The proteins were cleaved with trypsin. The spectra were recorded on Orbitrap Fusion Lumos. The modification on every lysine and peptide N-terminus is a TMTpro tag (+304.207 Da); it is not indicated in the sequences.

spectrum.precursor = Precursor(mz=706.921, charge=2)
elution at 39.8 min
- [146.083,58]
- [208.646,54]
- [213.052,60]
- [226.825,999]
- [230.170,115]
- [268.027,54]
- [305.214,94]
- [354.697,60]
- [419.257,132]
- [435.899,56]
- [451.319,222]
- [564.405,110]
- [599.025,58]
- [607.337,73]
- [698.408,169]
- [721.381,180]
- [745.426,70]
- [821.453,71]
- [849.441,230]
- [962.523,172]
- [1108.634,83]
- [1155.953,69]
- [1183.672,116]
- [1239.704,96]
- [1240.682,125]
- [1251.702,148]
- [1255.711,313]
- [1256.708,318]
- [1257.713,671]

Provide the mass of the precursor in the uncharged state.
(m/z − 1.00728) × 2 = 1411.827 Da.

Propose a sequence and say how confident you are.
NSTNQLK
Probability: 0.95

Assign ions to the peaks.
intact tag 305.214, b1 419.257, y1 451.319, y2 564.405, b3 607.337, precursor-NH3^2+ 698.408, b4 721.381, b5 849.441, b6 962.523

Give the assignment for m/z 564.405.
What appears at m/z 564.405 is y2, namely the last 2 residues (LK), charge 1+.

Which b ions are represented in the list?
b1, b3, b4, b5 and b6.